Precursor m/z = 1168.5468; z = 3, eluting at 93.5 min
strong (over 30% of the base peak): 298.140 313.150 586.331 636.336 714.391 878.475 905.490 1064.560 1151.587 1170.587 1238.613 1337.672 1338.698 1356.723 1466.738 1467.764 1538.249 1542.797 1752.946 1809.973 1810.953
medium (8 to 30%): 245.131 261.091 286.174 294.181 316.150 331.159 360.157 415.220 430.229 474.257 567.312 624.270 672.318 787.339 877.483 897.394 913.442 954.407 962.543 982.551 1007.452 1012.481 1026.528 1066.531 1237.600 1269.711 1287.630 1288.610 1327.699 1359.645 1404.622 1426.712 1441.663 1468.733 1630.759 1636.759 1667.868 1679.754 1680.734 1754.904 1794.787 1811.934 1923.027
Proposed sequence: LMDTYYLMKEDFENIMEVSSWGGKPSAFSK [90%]
Monoisotopic mass: 3502.6135 Da; Error: +1.4 ppm; Bonds covered: 14 of 29; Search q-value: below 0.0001; Source protein: Replication factor C subunit 1 (Rfc1, P35601); Residues: 1008-1037; Precursor neutral mass: 3502.619 Da; Residues the ladder does not order: L1-M2, T4-Y5, L7-E10, D11-E13, I15-M16, G22-K24, P25-K30
Fragment matches:
- 636.336: y6
- 878.475: y9 +GGK
- 1064.560: y10 +W
- 1151.587: y11 +S
- 1238.613: y12 +S
- 1337.672: y13 +V
- 1466.738: y14 +E
- 245.131: b2 +LM
- 360.157: b3 +D
- 624.270: b5 +TY
- 787.339: b6 +Y
- 1288.610: b10
- 1679.754: b13 +DFE
- 897.394: b14^2 +N
- 298.140: internal EVS-H2O
- 316.150: internal EVS

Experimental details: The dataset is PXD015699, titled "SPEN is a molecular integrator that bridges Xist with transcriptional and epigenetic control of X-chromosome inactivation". Sample from Mus musculus. Experimental condition: material: nuclear extract; extract: GFP-trap immunoprecipitate. Proteins were proteolysed with trypsin. How were the spectra acquired? On Q Exactive HF-X, using HCD.